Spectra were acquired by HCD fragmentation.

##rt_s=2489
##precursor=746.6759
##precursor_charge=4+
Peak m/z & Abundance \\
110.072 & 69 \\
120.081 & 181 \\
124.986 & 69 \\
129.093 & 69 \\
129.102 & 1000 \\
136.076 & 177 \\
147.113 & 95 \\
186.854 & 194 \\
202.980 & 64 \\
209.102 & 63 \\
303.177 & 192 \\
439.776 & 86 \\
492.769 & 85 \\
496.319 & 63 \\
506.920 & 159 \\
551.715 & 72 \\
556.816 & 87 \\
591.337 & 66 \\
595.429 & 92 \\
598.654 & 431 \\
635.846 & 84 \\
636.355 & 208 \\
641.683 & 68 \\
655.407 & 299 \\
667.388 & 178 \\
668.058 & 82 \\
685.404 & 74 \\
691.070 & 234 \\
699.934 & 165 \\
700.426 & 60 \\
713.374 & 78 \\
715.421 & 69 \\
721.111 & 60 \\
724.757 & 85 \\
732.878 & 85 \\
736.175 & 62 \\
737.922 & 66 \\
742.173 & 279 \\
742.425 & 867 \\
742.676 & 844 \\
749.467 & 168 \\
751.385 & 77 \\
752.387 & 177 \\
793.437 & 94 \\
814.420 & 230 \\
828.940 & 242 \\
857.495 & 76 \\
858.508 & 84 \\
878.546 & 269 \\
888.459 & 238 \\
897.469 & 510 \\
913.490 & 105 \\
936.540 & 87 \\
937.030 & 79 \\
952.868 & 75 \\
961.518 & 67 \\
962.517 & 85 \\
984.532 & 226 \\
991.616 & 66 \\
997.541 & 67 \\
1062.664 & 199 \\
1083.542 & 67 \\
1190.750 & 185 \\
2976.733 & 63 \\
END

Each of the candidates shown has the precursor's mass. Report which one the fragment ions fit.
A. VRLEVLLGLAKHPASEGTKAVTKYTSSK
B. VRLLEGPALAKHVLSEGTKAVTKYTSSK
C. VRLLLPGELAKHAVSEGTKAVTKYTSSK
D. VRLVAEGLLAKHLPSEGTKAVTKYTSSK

The answer is C. b and y ion matches: 13 for A, 13 for B, 26 for C and 13 for D.

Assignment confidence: 0.99
Fragment assignments: imm H at 110.072; b2-NH3++ at 120.081; y1-H2O at 129.102; imm Y at 136.076; y1 at 147.113; internal HA at 209.102; b8++ at 439.776; y9++ at 492.769; b9++ at 496.319; y10++ at 556.816; b5 at 595.429; y17+++ at 598.654; y12++ at 635.846; b12-H2O++ at 655.407; b19+++ at 667.388; b20+++ at 691.070; b13++ at 699.934; y6 at 713.374; prec-H2O++++ at 742.173; prec-NH3++++ at 742.425; prec-NH3++++ M+1 at 742.676; b14++ at 749.467; y15++ at 793.437; y7 at 814.420; y16++ at 828.940; b16++ at 857.495; b8 at 878.546; y17-H2O++ at 888.459; y17++ at 897.469; y8 at 913.490; b18++ at 936.540; y18++ at 961.518; y9 at 984.532; b9 at 991.616; b10 at 1062.664; b11 at 1190.750